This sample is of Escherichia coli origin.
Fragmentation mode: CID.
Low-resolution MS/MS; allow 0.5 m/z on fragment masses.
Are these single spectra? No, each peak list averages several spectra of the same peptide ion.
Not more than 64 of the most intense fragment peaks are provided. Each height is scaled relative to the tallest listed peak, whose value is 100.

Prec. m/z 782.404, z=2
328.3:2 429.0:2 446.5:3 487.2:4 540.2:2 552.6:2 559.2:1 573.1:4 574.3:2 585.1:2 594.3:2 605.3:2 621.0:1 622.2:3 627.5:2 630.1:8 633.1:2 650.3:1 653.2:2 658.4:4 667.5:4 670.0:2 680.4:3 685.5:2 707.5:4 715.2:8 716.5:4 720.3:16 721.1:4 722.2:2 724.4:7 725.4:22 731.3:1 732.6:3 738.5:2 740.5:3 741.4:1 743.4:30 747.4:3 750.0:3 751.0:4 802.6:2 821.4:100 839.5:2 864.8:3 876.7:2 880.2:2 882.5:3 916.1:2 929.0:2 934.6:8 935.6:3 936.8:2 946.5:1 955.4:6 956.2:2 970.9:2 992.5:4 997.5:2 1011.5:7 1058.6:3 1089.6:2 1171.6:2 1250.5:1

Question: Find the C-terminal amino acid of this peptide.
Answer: That is arginine (R).

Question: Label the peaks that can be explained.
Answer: y6 724.4, y7 +P 821.4, y8 +I 934.6, b3 +VLD 328.3, b6 +TGS 573.1, b7 +G 630.1, b8 +I 743.4, b10 +PD 955.4, b8-H2O 725.4, y8 iso1 935.6

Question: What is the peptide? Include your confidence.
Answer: VLDTGSGIPDYALSR [0.99]